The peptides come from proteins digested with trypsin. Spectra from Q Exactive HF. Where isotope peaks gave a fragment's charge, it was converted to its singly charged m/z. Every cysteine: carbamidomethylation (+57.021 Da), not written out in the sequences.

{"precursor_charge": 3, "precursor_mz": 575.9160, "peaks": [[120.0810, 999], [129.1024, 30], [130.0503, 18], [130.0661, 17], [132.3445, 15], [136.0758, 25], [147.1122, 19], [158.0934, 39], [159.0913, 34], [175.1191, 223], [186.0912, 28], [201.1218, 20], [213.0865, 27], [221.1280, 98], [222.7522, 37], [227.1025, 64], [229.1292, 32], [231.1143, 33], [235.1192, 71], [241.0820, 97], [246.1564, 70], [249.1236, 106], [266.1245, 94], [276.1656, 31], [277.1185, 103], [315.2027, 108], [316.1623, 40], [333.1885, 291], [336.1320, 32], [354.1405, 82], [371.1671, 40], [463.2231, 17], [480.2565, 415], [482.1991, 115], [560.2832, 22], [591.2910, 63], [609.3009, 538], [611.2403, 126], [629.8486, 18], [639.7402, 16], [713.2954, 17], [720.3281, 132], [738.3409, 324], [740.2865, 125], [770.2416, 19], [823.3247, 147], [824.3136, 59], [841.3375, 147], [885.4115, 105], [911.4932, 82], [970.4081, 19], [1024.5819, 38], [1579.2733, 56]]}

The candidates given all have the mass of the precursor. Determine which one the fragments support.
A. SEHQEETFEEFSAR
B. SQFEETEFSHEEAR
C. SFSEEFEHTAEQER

Result: A, SEHQEETFEEFSAR.

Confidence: 99%
Matched peaks:
m/z 120.0810: imm F
m/z 609.3009: y5
m/z 480.2565: y4
m/z 738.3409: y6
m/z 333.1885: y3
m/z 175.1191: y1
m/z 841.3375: b7
m/z 823.3247: b7-H2O
m/z 720.3281: y6-H2O
m/z 611.2403: b5
m/z 740.2865: b6
m/z 482.1991: b4
m/z 249.1236: int. TF
m/z 885.4115: y7
m/z 277.1185: int. FE
m/z 221.1280: int. TF-CO
m/z 266.1245: int. HQ
m/z 354.1405: b3
m/z 246.1564: y2
m/z 591.2910: y5-H2O
m/z 824.3136: b7-NH3
m/z 316.1623: y3-NH3
m/z 158.0934: y1-NH3
m/z 231.1143: int. TF-H2O
m/z 229.1292: y2-NH3
m/z 336.1320: b3-H2O